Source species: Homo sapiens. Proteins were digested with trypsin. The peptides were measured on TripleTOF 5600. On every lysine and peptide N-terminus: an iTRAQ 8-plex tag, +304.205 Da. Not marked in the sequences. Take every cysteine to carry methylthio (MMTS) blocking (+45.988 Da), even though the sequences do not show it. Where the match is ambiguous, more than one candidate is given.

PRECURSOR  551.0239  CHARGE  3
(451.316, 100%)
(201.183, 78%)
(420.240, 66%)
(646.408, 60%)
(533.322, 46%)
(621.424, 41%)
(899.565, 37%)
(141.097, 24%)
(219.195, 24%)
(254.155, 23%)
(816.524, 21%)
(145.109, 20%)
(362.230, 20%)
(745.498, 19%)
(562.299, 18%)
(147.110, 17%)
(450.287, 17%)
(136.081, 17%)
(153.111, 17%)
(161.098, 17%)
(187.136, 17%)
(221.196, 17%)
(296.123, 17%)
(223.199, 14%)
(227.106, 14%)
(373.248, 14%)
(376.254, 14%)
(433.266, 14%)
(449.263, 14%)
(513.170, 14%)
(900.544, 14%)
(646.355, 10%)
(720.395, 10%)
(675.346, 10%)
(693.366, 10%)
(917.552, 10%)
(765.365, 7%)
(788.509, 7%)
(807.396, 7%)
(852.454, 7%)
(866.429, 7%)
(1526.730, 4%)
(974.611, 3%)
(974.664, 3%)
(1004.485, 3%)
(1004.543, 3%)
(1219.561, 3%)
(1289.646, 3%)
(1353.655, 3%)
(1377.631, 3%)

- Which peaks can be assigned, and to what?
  {"451.32": "y1 +K", "621.42": "y3 +AV", "420.24": "b1 +D", "533.32": "b2 +L", "646.41": "b3 +I", "816.52": "b5 +VA", "917.55": "b6 +T", "899.57": "b6-H2O"}

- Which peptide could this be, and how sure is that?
  DLIVATIAVK - confident